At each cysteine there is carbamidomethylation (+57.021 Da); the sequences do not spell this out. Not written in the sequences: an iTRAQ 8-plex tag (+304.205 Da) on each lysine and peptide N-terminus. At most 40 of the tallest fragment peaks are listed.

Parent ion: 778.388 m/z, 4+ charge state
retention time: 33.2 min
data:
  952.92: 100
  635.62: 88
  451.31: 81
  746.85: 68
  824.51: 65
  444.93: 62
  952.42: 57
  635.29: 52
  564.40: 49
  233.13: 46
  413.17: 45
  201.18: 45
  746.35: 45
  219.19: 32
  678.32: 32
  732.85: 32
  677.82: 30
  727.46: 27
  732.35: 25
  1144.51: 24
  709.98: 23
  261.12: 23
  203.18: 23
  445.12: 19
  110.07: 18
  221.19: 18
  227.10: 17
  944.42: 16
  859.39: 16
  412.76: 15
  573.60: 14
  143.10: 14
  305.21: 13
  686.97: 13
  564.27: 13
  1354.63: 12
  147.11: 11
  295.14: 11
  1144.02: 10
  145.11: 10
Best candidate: YCRPESQEHPEADPGSAAPYLK
Match probability: 90%
Mods: only the fixed ones | Intensity explained: 65% | Measured neutral mass: 3109.523 Da | Residues whose order the peaks leave open: Y1-E8, P10-E11, A12-D13, P14-A18
Assigned peaks:
  110.07 imm H
  305.21 cleaved tag
  412.76 y(4)²⁺
  413.17 internal PEAD
  451.31 y(1)
  564.40 y(2)
  635.29 b(13)³⁺
  635.62 b(13)³⁺+i
  677.82 b(8)²⁺
  678.32 b(8)²⁺+i
  727.46 y(3)
  746.35 b(9)²⁺
  746.85 b(9)²⁺+i
  824.51 y(4)
  859.39 b(11)²⁺
  952.42 b(13)²⁺
  952.92 b(13)²⁺+i
  1144.02 b(18)²⁺
  1144.51 b(18)²⁺+i
  1354.63 b(8)

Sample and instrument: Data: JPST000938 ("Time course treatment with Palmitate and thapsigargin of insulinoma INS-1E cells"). Species: Rattus rattus. Conditions of this sample: material: INS-1E insulinoma cells; strain: INS-1E. Digest: trypsin. Precursors were fragmented using HCD; instrument: LTQ Orbitrap Velos.